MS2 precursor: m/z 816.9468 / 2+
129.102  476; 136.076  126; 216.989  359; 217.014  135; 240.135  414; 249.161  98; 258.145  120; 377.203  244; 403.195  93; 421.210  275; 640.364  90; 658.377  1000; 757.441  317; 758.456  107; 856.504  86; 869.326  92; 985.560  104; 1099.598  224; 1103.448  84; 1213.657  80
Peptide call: EKYLNEVVPALTEK (99%)
Chemical formula: C74H121N17O24; Monoisotopic mass: 1631.8770 Da; Error: +1.2 ppm; Matched intensity: 79%; Protein: Large ribosomal subunit protein uL5 (rplE, Q8DS25); Taxon: Streptococcus mutans; Neutral mass: 1631.879 Da; Stretches of unproven order: E1-K2, P9-L11, T12-K14
Identified fragments:
- y1-18, 129.10
- imm(Y), 136.08
- b2-18, 240.14
- b2, 258.15
- y3, 377.20
- b3-18, 403.20
- b3, 421.21
- y6-18, 640.36
- y6, 658.38
- y7, 757.44
- y8, 856.50
- y9, 985.56
- y10, 1099.60

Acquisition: Sample from Streptococcus mutans serotype C. The sample: material: cytoplasmic membrane; medium: Terleckyj defined medium; genotype: sfp deletion. Protein cleavage by trypsin. Spectra were acquired on Q Exactive HF.